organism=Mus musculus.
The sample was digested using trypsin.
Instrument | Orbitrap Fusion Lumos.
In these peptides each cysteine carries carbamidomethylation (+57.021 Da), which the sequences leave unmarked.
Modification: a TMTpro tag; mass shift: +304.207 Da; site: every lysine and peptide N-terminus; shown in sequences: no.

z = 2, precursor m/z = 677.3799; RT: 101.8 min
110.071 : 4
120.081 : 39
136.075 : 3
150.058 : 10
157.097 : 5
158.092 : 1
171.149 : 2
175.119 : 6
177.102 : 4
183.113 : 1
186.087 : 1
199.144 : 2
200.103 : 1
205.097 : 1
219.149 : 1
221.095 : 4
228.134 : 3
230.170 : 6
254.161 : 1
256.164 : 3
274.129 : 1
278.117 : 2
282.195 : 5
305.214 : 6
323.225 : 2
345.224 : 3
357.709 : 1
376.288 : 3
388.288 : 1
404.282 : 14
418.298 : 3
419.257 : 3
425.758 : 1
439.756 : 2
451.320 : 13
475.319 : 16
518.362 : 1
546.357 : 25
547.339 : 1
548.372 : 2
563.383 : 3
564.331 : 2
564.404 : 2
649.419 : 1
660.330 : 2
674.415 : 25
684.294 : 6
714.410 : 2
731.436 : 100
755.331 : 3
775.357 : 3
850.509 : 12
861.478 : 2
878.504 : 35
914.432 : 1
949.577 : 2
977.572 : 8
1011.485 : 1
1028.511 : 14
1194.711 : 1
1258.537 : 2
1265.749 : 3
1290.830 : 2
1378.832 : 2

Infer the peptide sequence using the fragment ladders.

The precursor at m/z 677.3799, charge 2+, has a neutral mass of 1352.745 Da.

y ladder (C-terminus first), start = water + proton (19.018):
y1 150.058: +131.040 = M
y2 221.095: +71.037 = A
y3 278.117: +57.022 = G
The last y ion falls 1075.64 short of MH+, which corresponds to residues not identified by this step

Start at 1.007 (a proton) and follow the b series from the N-terminus:
b1 404.282: +403.275 = V with the terminal +304.21
b2 475.319: +71.037 = A
b3 546.357: +71.038 = A
b4 674.415: +128.058 = Q
b5 731.436: +57.021 = G
b6 878.504: +147.068 = F
b7 977.572: +99.068 = V

Across the two ladders, b 977.572 to the complement of y 278.117: 99.07 = V

Calculated mass 1352.745 Da; matched peptide VAAQGFVVGAM.

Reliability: 99%
Assignments: y1 at 150.058, y2 at 221.095, y3 at 278.117, b1 at 404.282, b2 at 475.319, b3 at 546.357, b4 at 674.415, b5 at 731.436, b6 at 878.504, b7 at 977.572, b5-NH3 at 714.410, b6-NH3 at 861.478, a1 at 376.288, a3 at 518.362, a6 at 850.509, a7 at 949.577, VG internal at 157.097, QG-CO internal at 158.092, VV-CO internal at 171.149, GF-CO internal at 177.102, QG internal at 186.087, VV internal at 199.144, AQ internal at 200.103, GF internal at 205.097, VGA internal at 228.134, VVG internal at 256.164, imm(F) at 120.081, cleaved tag at 305.214